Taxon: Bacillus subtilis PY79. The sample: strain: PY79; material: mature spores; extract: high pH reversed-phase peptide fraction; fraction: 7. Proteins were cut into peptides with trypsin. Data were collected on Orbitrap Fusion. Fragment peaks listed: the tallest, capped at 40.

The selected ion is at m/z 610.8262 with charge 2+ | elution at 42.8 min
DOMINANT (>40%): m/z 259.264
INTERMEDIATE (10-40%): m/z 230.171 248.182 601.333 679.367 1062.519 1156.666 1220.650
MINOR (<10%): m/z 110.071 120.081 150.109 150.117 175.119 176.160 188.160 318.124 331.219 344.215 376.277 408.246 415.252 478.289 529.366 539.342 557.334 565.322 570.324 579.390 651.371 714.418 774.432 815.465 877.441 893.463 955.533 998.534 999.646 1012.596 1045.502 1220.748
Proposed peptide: (+229.16)-NAWITAC(+57.02)R (high, 90%)
PTMs: a TMT 6/10/11-plex tag on the N-terminus and carbamidomethylation on C7
Precursor error: +3.6 ppm
Bond coverage: 6 of 7
Stretches of unproven order: A6-C7
Assigned peaks: 175.119: y1+; 230.171: whole tag; 318.124: y2-NH3+; 344.215: b1+; 415.252: b2+; 601.333: b3+; 714.418: b4+; 815.465: b5+; 877.441: y7+; 1220.650: parent+